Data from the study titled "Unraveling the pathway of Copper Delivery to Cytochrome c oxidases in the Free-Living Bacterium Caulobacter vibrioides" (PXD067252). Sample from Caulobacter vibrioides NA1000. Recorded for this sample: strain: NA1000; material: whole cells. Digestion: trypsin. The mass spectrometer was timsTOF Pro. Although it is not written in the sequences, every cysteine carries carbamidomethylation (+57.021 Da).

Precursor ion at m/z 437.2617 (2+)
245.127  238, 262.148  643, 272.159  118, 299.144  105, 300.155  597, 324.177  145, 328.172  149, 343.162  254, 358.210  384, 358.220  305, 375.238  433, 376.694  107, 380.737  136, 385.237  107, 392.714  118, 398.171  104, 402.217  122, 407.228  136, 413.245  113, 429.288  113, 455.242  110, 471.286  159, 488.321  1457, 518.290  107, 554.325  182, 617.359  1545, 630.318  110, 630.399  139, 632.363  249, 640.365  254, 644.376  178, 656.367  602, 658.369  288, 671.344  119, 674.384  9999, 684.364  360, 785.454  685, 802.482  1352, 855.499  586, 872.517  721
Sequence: AKGELISR (confidence 0.99)
Modified residues: none
Observed mass: 872.509 Da
Annotated peaks: 262.148 y2; 375.238 y3; 488.321 y4; 617.359 y5; 674.384 y6; 802.482 y7; 245.127 y2-NH3; 358.210 y3-NH3; 471.286 y4-NH3; 656.367 y6-H2O; 785.454 y7-NH3; 300.155 internal GEL